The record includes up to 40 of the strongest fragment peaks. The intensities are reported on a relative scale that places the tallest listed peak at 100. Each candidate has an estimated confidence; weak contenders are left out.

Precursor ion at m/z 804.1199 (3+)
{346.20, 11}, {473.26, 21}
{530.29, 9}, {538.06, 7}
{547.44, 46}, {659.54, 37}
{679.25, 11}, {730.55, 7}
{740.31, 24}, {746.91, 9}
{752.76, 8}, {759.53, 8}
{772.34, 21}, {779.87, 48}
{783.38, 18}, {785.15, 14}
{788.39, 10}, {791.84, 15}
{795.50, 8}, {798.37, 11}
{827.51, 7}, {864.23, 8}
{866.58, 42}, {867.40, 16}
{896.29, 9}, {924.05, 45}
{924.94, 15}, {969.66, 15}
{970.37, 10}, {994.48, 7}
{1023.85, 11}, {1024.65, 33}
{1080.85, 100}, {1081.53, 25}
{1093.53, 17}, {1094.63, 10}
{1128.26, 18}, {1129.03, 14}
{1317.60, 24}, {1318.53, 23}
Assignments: 346.20 b3-H2O; 473.26 y2; 538.06 b8-H2O^2+; 547.44 b8^2+; 659.54 y9^2+; 679.25 b6; 788.39 b12^2+; 798.37 precursor-H2O^3+; 866.58 y11^2+; 896.29 b14^2+; 924.05 y12^2+; 969.66 b15^2+; 1023.85 y14^2+; 1080.85 y15^2+; 1093.53 b8; 1094.63 b8 isotope; 1128.26 y16-H2O^2+; 1317.60 y9; 1318.53 y9 isotope
Peptide: HIITVDGK[TMT6plex]PPTWSEFPK[TMT6plex] [99%]
Molecular formula: C108[13C]8H178N24[15N]2O29
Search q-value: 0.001
Precursor neutral mass: 2409.338 Da

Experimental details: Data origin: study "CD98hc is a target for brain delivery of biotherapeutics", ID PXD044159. Source species: Homo sapiens. Digestion of the proteins employed trypsin. The mass spectrometer used was Orbitrap Fusion, with CID as the fragmentation method. Low-resolution MS/MS; allow 0.5 m/z on fragment masses.